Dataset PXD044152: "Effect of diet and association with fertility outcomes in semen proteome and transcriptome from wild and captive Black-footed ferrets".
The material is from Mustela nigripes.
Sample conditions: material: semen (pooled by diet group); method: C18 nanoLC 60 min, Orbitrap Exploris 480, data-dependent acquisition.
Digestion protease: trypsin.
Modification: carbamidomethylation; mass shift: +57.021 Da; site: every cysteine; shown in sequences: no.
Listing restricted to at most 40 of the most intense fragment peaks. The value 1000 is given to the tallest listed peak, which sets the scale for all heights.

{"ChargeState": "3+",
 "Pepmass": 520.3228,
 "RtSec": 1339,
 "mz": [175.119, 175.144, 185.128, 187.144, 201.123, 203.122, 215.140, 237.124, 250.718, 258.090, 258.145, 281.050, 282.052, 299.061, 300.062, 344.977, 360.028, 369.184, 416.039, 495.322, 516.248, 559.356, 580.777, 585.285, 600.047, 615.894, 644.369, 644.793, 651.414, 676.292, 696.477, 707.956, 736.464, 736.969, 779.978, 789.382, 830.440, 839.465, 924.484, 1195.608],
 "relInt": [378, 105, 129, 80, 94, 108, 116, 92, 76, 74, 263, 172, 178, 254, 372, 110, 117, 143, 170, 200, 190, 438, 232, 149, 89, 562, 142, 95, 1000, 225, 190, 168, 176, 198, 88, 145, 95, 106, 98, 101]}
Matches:
1. SGLALQHRPVVLLR (secure, 99%)
Formula: C70H123N23O17
Precursor mass error: -0.1 ppm
Explained intensity: 49%
Cleavages seen: 8 of 13
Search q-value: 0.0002
Order not shown by the fragments: H7-R8, P9-L13
Marked peaks: 175.12 y1; 185.13 int(LA); 258.15 b3; 495.32 y8 2+; 559.36 y9 2+; 615.89 y10 2+; 651.41 y11 2+; 696.48 y6; 707.96 y12 2+; 736.46 y13 2+; 736.97 y13 2+ 13C; 779.98 precursor 2+